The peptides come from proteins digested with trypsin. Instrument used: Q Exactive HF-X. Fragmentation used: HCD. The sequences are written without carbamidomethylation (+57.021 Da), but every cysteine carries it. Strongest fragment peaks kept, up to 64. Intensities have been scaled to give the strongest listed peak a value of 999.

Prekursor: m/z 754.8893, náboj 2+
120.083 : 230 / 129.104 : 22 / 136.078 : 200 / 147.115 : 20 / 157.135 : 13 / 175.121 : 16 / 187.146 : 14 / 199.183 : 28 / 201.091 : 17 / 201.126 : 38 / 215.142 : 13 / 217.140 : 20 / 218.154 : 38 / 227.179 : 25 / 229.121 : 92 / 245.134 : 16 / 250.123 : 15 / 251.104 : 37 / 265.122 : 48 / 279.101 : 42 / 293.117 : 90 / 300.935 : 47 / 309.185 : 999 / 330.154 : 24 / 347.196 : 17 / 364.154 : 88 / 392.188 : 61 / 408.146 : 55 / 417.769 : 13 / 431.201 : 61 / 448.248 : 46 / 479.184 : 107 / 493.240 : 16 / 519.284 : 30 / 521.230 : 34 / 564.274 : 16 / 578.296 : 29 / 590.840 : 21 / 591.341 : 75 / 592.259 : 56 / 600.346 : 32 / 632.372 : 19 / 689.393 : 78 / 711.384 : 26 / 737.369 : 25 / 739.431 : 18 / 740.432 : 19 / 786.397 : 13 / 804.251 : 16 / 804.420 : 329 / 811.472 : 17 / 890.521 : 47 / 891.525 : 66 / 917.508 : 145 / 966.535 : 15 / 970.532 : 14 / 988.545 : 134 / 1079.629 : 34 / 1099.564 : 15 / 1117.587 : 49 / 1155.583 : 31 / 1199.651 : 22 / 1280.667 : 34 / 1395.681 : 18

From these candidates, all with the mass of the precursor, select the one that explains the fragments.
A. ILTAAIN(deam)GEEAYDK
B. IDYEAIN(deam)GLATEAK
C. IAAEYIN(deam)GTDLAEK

The answer is B.

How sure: 99%
Ion assignments: 147.12 -> y1 | 218.15 -> y2 | 347.20 -> y3 | 448.25 -> y4 | 519.28 -> y5 | 632.37 -> y6 | 689.39 -> y7 | 804.42 -> y8 | 917.51 -> y9 | 988.55 -> y10 | 1117.59 -> y11 | 1280.67 -> y12 | 1395.68 -> y13 | 229.12 -> b2 | 392.19 -> b3 | 521.23 -> b4 | 129.10 -> y1-H2O | 970.53 -> y10-H2O | 201.13 -> a2 | 493.24 -> a4 | 364.15 -> YEA internal | 408.15 -> DYE internal | 479.18 -> DYEA internal | 136.08 -> Y immonium